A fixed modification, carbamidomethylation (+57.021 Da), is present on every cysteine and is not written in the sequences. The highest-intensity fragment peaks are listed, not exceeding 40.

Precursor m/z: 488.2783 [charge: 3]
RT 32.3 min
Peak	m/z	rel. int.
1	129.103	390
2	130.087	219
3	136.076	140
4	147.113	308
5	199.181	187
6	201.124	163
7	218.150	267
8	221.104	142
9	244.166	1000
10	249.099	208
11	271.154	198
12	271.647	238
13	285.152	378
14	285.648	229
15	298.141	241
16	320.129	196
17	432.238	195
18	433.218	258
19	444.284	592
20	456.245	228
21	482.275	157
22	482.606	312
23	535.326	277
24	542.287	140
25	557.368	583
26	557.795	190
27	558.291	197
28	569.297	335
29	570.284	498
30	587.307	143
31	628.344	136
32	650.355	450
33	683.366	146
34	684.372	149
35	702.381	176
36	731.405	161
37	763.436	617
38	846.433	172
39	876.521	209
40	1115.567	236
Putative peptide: QHAIHIIDFGLAK (prob. 0.99)
Backbone bonds with an ion: 6 of 12
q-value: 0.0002
Organism: Homo sapiens
Labelled peaks:
ion	m/z
y1-H2O	129.103
y1-NH3	130.087
y1	147.113
y2-NH3	201.124
y2	218.150
b2-NH3	249.099
b5-H2O++	285.152
b4-H2O	432.238
b4-NH3	433.218
b8-NH3++	456.245
precursor-H2O+++	482.275
precursor-NH3+++	482.606
y5	535.326
b10-H2O++	557.795
b10-NH3++	558.291
b5-H2O	569.297
b5-NH3	570.284
b5	587.307
y6	650.355
b6-NH3	683.366
y7	763.436
y8	876.521
b10-NH3	1115.567

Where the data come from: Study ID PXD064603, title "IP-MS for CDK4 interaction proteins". Sampled organism(s): Homo sapiens. Experimental condition: strain: HEK-293T; material: cells; genotype: Flag-CDK4 overexpression; treatment: anti-Flag immunoprecipitation; time: 48 h after transfection; extract: Flag M2-agarose pull-down, SDS-PAGE. Peptides were produced with trypsin as the protease. Acquisition details: instrument Orbitrap Fusion Lumos, fragmentation HCD.